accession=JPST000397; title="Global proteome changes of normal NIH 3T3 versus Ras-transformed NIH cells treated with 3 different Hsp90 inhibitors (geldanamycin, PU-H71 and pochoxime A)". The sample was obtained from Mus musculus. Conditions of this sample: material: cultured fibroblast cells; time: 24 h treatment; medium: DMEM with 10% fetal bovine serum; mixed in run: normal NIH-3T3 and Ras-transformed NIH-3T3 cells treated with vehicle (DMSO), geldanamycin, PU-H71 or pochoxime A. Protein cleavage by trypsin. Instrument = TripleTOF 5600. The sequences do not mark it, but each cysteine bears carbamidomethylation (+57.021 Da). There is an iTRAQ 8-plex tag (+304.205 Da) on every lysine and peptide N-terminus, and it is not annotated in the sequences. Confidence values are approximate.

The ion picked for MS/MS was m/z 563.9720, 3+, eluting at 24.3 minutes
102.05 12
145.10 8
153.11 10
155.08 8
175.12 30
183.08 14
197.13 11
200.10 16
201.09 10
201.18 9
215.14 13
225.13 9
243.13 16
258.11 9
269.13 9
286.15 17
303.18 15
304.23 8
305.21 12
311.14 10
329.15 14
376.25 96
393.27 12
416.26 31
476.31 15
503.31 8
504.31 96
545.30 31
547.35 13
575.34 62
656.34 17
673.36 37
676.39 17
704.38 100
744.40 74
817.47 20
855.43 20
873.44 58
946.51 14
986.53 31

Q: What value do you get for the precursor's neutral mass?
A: Neutral mass = 3 × (m/z − 1.00728) = 1688.894 Da.

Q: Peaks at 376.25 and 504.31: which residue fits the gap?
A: The two peaks differ by 128.06; this matches glutamine (Q), residue mass 128.06.

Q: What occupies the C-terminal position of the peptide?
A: R, that is, arginine.

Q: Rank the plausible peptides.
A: AQAELEAQELQR
ID confidence: almost certain, 99%

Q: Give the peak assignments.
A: imm E at 102.05; y1 at 175.12; internal-AE-H2O at 183.08; internal-QA at 200.10; internal-AE at 201.09; internal-EL-CO at 215.14; internal-EL at 243.13; internal-QE at 258.11; y2-NH3 at 286.15; y2 at 303.18; whole tag at 305.21; internal-QAE-H2O at 311.14; internal-QAE at 329.15; b1 at 376.25; y3 at 416.26; a2 at 476.31; b2 at 504.31; y4 at 545.30; a3 at 547.35; b3 at 575.34; y5-NH3 at 656.34; y5 at 673.36; a4 at 676.39; b4 at 704.38; y6 at 744.40; b5 at 817.47; y7-H2O at 855.43; y7 at 873.44; b6 at 946.51; y8 at 986.53